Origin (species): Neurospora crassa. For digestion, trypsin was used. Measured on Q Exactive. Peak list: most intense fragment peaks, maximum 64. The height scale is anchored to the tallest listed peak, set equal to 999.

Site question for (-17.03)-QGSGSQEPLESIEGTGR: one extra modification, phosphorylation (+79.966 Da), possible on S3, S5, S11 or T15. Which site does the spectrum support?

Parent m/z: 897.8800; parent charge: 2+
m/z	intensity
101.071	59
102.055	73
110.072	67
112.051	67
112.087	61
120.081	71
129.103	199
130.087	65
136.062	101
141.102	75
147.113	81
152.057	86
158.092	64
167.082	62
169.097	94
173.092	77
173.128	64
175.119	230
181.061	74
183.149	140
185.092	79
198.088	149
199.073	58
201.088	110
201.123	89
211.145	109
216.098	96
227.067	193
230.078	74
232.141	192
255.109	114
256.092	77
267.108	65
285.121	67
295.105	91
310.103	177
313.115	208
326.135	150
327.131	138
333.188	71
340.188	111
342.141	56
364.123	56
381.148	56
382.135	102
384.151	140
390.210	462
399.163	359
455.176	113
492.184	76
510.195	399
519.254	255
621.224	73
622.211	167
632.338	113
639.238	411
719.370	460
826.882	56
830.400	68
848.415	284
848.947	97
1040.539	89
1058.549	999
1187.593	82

The residue carrying it is S5: (-17.03)-QGSGS(+79.97)QEPLESIEGTGR. There is a fit between b3 at 256.092 and b4 at 313.115 and S5, and none between b3 at 256.092 and b4 at 313.115 and S3. The observation of y7 at 719.370, y8 at 848.415 and y10 at 1058.549 is consistent with S5 and inconsistent with S11. Judged by y4 at 390.210, y7 at 719.370 and y10 at 1058.549, the fit is to S5 and not to T15.

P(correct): 0.98
Peak labels: Q immonium = 101.07, E immonium = 102.06, R-NH3 immonium = 112.09, y1-NH3 = 158.09, internal-SI-CO = 173.13, y1 = 175.12, internal-PL-CO = 183.15, internal-GTG-H2O = 198.09, internal-SI = 201.12, internal-PL = 211.15, internal-GTG = 216.10, y2 = 232.14, b3 = 256.09, a4 = 285.12, b4-H2O = 295.11, b4 = 313.12, y3 = 333.19, internal-EPL = 340.19, b5-H3PO4 = 382.14, y4 = 390.21, b6-H3PO4 = 510.20, y5 = 519.25, y6 = 632.34, b7-H3PO4 = 639.24, y7 = 719.37, y8-H2O = 830.40, y8 = 848.42, y10-H2O = 1040.54, y10 = 1058.55, y11 = 1187.59